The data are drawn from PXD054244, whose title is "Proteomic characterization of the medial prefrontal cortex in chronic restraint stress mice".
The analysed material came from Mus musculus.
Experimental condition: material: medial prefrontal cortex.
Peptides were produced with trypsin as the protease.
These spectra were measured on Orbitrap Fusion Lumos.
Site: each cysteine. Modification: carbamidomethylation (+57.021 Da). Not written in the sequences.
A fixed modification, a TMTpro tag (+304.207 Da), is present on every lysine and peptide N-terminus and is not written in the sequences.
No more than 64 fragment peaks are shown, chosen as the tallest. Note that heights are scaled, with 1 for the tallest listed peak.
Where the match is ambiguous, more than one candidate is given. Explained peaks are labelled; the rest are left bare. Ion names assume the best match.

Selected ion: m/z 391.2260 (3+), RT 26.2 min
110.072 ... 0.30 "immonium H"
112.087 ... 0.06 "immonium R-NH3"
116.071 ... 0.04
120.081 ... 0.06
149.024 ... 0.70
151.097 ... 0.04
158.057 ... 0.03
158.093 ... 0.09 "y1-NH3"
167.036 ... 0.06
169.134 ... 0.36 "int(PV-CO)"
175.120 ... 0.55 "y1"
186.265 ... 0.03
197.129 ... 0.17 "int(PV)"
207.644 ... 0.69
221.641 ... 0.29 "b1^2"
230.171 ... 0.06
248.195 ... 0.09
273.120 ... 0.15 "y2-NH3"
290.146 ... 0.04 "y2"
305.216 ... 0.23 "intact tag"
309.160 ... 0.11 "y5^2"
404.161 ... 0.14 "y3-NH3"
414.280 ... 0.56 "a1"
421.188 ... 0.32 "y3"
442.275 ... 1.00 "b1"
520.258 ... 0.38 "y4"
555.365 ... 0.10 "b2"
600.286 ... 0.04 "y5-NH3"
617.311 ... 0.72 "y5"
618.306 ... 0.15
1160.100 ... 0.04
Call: HLPVMDR, near certain, 99%
Modified residues: only the fixed ones
Calculated monoisotopic mass: 1170.6504 Da
Backbone bonds with an ion: 6 of 6
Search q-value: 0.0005
Protein: C2 domain-containing protein 5 (C2cd5, Q7TPS5)
Protein positions: 14-20
Precursor neutral mass: 1170.656 Da